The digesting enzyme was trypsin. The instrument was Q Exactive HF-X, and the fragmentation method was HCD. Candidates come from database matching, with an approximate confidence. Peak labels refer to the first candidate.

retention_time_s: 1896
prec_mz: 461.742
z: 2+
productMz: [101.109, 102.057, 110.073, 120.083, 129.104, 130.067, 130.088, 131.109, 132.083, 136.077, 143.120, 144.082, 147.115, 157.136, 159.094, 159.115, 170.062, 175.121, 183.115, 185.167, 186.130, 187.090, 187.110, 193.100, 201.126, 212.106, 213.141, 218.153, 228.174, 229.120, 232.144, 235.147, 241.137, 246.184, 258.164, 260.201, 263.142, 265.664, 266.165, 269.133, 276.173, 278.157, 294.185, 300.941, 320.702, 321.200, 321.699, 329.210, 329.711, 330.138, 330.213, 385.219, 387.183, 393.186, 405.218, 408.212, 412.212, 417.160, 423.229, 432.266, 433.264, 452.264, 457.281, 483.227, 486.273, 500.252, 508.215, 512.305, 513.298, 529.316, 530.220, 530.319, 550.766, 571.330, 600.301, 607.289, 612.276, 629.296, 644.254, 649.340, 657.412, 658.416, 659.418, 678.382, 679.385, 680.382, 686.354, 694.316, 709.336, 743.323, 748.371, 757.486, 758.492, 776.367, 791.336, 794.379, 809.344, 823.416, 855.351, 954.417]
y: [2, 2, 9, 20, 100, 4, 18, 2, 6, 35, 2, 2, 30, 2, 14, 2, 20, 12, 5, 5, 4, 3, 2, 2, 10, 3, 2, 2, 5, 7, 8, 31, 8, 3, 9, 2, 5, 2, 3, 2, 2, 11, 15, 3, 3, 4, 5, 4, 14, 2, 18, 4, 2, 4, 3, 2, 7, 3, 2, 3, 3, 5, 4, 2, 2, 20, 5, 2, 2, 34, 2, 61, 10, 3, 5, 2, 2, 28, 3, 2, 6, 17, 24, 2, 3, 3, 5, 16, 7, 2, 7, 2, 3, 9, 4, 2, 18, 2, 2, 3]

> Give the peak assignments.
147.115 -> y1 +K; 294.185 -> y2 +F; 423.229 -> y3 +E; 500.252 -> b4; 629.296 -> b5 +E; 776.367 -> b6 +F; 129.104 -> y1-H2O; 130.088 -> y1-NH3; 276.173 -> y2-H2O; 405.218 -> y3-H2O; 483.227 -> b4-NH3; 612.276 -> b5-NH3; 748.371 -> a6; 101.109 -> immonium K; 102.057 -> immonium E; 120.083 -> immonium F

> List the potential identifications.
RLDDEFK
Est. probability: 90%
Likely co-fragmented peptide: WVGGYHDNPNVK (3+), giving 246.184 -> y2; 457.281 -> y4; 571.330 -> y5; 686.354 -> y6; 823.416 -> y7